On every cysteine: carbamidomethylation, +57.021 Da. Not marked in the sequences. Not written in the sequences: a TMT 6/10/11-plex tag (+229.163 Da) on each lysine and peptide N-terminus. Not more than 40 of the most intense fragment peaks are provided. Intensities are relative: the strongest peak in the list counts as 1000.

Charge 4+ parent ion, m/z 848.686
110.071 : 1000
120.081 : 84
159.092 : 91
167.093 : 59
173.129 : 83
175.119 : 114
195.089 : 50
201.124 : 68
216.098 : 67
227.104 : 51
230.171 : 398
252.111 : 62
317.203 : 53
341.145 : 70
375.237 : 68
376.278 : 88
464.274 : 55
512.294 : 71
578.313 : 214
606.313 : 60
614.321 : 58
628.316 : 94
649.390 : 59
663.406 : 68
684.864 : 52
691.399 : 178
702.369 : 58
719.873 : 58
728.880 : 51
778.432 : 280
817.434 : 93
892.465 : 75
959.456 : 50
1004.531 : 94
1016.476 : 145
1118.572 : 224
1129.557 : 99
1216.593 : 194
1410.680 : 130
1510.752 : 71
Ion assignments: 175.119 is y1; 375.237 is y3; 512.294 is y4; 959.456 is y7; 1016.476 is y8; 1129.557 is y9; 1216.593 is y10; 1410.680 is y12; 464.274 is b2; 578.313 is b3; 691.399 is b4; 778.432 is b5; 1004.531 is b7; 1118.572 is b8; 628.316 is b9^2; 684.864 is b10^2; 892.465 is b14^2; 663.406 is a4; 167.093 is int. GH-CO; 173.129 is int. IS-CO; 195.089 is int. GH; 201.124 is int. IS; 216.098 is int. TN; 227.104 is int. PE; 252.111 is int. NH; 341.145 is int. PEN; 110.071 is Imm-H; 120.081 is Imm-F; 159.092 is Imm-W; 230.171 is intact tag
Candidate peptides:
- FSNISPENHISLTNVVGHSLGCTWHSLR	98%
Formula: C146[13C]4H232N43[15N]O44S | Calculated monoisotopic mass: 3390.7094 Da | Cleavages seen: 17 of 27 | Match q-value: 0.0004 | Taxon: Mus musculus | Order not shown by the fragments: F1-S2, P6-E7, S11-N14, G17-H18, C22-W24, S26-L27

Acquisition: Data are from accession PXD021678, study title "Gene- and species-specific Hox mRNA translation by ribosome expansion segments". The sample under study is from Mus musculus. Experimental condition: strain: C3H/10T1/2; material: cell lysate; extract: 4xS1m aptamer RNA pulldown, RNase A eluate. The peptides come from proteins digested with trypsin. Instrument: LTQ Orbitrap Elite, HCD.